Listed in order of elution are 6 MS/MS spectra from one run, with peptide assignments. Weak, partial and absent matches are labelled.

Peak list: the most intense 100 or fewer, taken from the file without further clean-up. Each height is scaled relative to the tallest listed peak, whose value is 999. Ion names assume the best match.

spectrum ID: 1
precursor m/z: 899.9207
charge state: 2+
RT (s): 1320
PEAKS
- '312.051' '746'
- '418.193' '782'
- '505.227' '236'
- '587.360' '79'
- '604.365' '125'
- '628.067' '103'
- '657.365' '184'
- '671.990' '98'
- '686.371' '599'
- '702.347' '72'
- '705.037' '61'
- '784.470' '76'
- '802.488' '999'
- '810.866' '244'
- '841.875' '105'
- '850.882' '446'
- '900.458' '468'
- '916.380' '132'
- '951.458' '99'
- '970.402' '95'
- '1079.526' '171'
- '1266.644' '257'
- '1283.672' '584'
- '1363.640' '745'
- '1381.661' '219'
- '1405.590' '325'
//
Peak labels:
418.193,y(4)
505.227,y(5) +S
1405.590,y(13)
951.458,b(9)
1079.526,b(10) +Q
1381.661,b(13) +SQS
657.365,b(7)-H3PO4
1283.672,b(13)-H3PO4
1363.640,b(13)-H2O
Peptide call: KPPAPPS[Phospho]PVQSQSPSTN
ID confidence: highly likely, 90%
Intensity explained: 42%
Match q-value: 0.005
Precursor neutral mass: 1797.827 Da

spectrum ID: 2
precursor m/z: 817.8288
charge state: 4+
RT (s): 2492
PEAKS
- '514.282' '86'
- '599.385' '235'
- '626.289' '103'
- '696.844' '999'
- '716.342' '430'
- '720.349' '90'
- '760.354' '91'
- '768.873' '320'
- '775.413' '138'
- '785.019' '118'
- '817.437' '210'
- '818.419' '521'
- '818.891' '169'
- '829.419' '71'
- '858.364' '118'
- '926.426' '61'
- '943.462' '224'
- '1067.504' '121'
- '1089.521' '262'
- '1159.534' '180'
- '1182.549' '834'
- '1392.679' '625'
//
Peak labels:
514.282,y(4)
716.342,y(6) +SD
829.419,y(7) +L
943.462,y(8) +N
1159.534,y(10) +SE
926.426,y(8)-NH3
Peptide call: DS[Phospho]GC[Carbamidomethyl]YISSGNSDN[Deamidated]GKEDLESENLSDMVHK
ID confidence: less likely, 30%
Other possibilities: DS[Phospho]GC[Carbamidomethyl]YISSGN[Deamidated]SDNGKEDLESENLSDMVHK [less likely, 5%]; DSGC[Carbamidomethyl]YIS[Phospho]SGNSDNGKEDLESENLSDMVHK via the M+1 peak [less likely, 5%]; DS[Phospho]GC[Carbamidomethyl]YISSGNSDNGKEDLESENLSDMVHK via the M+1 peak [less likely, 5%]; none of these [about even, 55%]
Precursor neutral mass: 3267.286 Da

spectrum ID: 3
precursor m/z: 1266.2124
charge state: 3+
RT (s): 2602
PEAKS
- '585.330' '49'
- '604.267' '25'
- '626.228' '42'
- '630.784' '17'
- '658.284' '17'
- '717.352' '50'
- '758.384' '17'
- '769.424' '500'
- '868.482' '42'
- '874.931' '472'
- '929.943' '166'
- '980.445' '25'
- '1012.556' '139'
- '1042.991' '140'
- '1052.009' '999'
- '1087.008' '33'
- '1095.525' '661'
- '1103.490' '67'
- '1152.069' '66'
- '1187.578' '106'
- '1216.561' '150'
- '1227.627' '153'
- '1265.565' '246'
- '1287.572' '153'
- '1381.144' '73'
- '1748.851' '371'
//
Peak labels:
585.330,y(5)
769.424,y(7) +PS
868.482,y(8) +V
1012.556,y(10) +GS
1227.627,y(12) +SQ
1748.851,y(17)
874.931,y(17)++
1052.009,y(20)++ +PEQ
1095.525,y(21)++ +S
1152.069,y(22)++ +L
1187.578,y(23)++ +A
929.943,y(18)-H2O++
1042.991,y(20)-H2O++
1087.008,y(21)-NH3++
1381.144,y(27)-NH3++
Peptide call: VADSSS[Phospho]FDEDSSDALSPEQPASHESQGSVPSPLEAR via the M+1 peak
ID confidence: less likely, 20%
Other possibilities: VADSS[Phospho]SFDEDSSDALSPEQPASHESQGSVPSPLEAR via the M+1 peak [less likely, 20%]; VADS[Phospho]SSFDEDSSDALSPEQPASHESQGSVPSPLEAR via the M+1 peak [less likely, 20%]; VADSSSFDEDS[Phospho]SDALSPEQPASHESQGSVPSPLEAR via the M+1 peak [less likely, 20%]; none of these [less likely, 20%]
The fragments leave the site open.
Precursor neutral mass: 3795.615 Da (M+1 peak)

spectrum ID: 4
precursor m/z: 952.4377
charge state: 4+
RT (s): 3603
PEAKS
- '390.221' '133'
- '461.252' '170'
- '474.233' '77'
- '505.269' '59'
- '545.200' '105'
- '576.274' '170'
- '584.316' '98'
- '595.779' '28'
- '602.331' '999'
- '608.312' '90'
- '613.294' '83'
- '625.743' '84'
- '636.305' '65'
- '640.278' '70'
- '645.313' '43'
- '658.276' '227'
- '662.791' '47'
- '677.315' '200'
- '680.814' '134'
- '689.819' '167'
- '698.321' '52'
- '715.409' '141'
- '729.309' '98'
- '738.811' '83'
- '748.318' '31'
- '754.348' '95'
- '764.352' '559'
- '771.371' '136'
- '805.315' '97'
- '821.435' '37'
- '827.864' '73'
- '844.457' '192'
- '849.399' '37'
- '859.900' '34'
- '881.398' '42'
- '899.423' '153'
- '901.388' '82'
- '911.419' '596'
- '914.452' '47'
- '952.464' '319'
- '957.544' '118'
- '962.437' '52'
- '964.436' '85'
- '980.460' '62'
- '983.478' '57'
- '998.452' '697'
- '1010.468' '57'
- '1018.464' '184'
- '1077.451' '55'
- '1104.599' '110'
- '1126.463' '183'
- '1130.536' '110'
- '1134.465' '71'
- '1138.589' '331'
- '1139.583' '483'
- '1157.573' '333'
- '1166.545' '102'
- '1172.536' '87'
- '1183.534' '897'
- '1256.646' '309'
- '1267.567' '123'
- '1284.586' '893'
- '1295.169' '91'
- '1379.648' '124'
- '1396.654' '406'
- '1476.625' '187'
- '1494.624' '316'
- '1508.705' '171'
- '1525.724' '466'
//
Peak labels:
576.274,y(6)
677.315,y(7) +T
764.352,y(8) +S
911.419,y(9) +F
998.452,y(10) +S
1183.534,y(12) +GQ
1284.586,y(13) +T
1525.724,y(15) +QL
1134.465,b(10)
1494.624,b(14)
1379.648,y(14)-H2O
1508.705,y(15)-NH3
1396.654,b(14)-H3PO4
1476.625,b(14)-H2O
738.811,b(14)-H2O++
Peptide call: S[Phospho]TSTPNVHMVSTTAPM[Oxidation]DSNLIQLTGQSFSTDAAGSR via the M+1 peak
ID confidence: about even, 40%
Other possibilities: STST[Phospho]PNVHMVSTTAPM[Oxidation]DSNLIQLTGQSFSTDAAGSR via the M+1 peak [less likely, 25%]; STS[Phospho]TPNVHMVSTTAPM[Oxidation]DSNLIQLTGQSFSTDAAGSR via the M+1 peak [less likely, 10%]; none of these [less likely, 25%]
The fragments leave the site open.
Precursor neutral mass: 3805.722 Da (M+1 peak)

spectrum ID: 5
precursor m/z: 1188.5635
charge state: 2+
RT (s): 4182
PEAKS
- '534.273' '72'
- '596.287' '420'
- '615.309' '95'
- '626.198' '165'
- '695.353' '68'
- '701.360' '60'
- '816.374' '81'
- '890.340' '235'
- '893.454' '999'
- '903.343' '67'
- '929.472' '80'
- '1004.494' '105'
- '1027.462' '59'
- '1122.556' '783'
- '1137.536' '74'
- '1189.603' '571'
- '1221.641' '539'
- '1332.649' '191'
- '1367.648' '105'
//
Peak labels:
596.287,y(5)
695.353,y(6) +V
893.454,y(8) +PT
1122.556,y(10) +TQ
1221.641,y(11) +V
1027.462,b(9)
1004.494,y(9)-NH3
1332.649,y(12)-NH3
615.309,b(6)-H3PO4
816.374,b(8)-H3PO4
929.472,b(9)-H3PO4
Peptide call: LDFGS[Phospho]LSNLQVTQPTVGMNFK
ID confidence: about even, 45%
Other possibilities: LDFGSLS[Phospho]NLQVTQPTVGMNFK [about even, 40%]
The fragments leave the site open.
Precursor neutral mass: 2375.112 Da

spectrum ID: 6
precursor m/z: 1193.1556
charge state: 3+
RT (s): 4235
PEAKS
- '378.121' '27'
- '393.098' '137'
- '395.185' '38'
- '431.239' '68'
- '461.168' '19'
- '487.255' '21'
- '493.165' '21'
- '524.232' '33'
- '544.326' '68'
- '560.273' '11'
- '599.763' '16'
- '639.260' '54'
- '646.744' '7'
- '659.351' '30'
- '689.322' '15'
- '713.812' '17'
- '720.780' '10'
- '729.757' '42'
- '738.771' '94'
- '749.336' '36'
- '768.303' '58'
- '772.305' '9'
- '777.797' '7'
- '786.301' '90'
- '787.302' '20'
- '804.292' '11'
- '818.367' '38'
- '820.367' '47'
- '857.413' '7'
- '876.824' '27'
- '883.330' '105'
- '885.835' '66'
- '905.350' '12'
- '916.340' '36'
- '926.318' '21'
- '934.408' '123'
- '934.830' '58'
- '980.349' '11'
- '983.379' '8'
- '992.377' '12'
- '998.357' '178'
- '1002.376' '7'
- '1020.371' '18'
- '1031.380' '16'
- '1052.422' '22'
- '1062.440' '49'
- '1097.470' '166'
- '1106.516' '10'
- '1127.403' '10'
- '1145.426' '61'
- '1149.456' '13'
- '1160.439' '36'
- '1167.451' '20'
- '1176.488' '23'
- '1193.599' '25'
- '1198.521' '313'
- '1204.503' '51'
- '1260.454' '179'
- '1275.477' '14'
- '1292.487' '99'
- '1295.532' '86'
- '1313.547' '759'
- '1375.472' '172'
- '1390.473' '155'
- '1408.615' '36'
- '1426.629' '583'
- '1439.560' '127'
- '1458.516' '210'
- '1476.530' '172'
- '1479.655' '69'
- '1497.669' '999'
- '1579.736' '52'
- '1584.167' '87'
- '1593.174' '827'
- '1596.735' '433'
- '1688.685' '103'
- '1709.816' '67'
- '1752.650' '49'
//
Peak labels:
431.239,y(3) +HFK
544.326,y(4) +L
659.351,y(5) +D
934.408,y(7) +N[Deamidated]C[Carbamidomethyl]
1097.470,y(8) +Y
1198.521,y(9) +T
599.763,y(9)++
1313.547,y(10) +D
1426.629,y(11) +I
713.812,y(11)++
1497.669,y(12) +A
749.336,y(12)++
1596.735,y(13) +V
1709.816,y(14) +L
1295.532,y(10)-H2O
1408.615,y(11)-H2O
1479.655,y(12)-H2O
1584.167,y(27)-H3PO4++
1688.685,y(28)-NH3++
689.322,b(7)-H2O
818.367,b(8)-H2O
1062.440,b(10)-H2O
1292.487,b(12)-H2O
1439.560,b(13)-H2O
524.232,internal-PPAEE
639.260,internal-PPAEED
Peptide call: SPQPPAEEDEDDFDDT[Phospho]LVAIDTYN[Deamidated]C[Carbamidomethyl]DLHFK
ID confidence: highly likely, 90%
Intensity explained: 57%
Precursor neutral mass: 3576.445 Da

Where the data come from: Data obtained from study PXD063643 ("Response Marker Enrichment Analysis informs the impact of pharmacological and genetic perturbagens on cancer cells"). The analysed material came from Homo sapiens. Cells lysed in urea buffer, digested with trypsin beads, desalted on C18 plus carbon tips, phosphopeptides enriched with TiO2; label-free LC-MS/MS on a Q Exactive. The sample: strain: P31/FUJ; material: acute myeloid leukaemia cell line cells; health: acute myeloid leukaemia; extract: phosphopeptide enrichment (TiO2). Cleavage enzyme: trypsin. Note that the instrument was Q Exactive.